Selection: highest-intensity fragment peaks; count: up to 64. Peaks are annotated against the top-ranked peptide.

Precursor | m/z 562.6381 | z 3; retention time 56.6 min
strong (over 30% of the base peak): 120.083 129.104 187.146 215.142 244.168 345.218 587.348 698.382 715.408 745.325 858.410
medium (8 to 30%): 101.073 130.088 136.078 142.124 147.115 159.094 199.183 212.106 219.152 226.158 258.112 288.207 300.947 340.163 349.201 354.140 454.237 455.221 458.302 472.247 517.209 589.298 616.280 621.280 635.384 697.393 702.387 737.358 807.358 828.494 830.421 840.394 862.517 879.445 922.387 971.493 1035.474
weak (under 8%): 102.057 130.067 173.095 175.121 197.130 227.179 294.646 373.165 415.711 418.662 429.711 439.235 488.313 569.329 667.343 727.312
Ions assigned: 147.115 [y1]; 244.168 [y2]; 345.218 [y3]; 458.302 [y4]; 587.348 [y5]; 715.408 [y6]; 828.494 [y7]; 517.209 [b4]; 616.280 [b5]; 745.325 [b6]; 373.165 [b6++]; 858.410 [b7]; 429.711 [b7++]; 971.493 [b8]; 129.104 [y1-H2O]; 130.088 [y1-NH3]; 226.158 [y2-H2O]; 697.393 [y6-H2O]; 698.382 [y6-NH3]; 349.201 [y6-H2O++]; 727.312 [b6-H2O]; 840.394 [b7-H2O]; 187.146 [internal IT-CO]; 197.130 [internal IT-H2O]; 199.183 [internal LI-CO]; 215.142 [internal IT]; 227.179 [internal LI]; 258.112 [internal QE]; 472.247 [internal QEIT]; 101.073 [immonium Q]; 102.057 [immonium E]; 136.078 [immonium Y]
Top hit: N[+0.9840]THYVELIQEITPK
Probability correct: 98%
Runners-up: -
Formula: C76H120N18O25
Calculated mass: 1684.8672 Da
Precursor error: +15.0 ppm
Cleavages seen: 10 of 13
From protein: Beta-phosphoglucomutase (pgmB, A0AB35G1B1)
Protein positions: 83-96
Species: Leuconostoc gelidum
Neutral mass: 1684.892 Da

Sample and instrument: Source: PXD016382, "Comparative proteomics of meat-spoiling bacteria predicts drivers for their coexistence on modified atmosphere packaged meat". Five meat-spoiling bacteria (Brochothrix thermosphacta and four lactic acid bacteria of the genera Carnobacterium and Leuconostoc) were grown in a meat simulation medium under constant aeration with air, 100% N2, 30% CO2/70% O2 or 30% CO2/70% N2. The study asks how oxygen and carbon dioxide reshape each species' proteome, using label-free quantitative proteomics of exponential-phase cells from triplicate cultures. The sample: material: bacterial cells; medium: meat simulation medium; time: exponential growth phase. Peptides were generated by digestion with trypsin. Acquisition details: instrument Q Exactive HF-X, fragmentation HCD.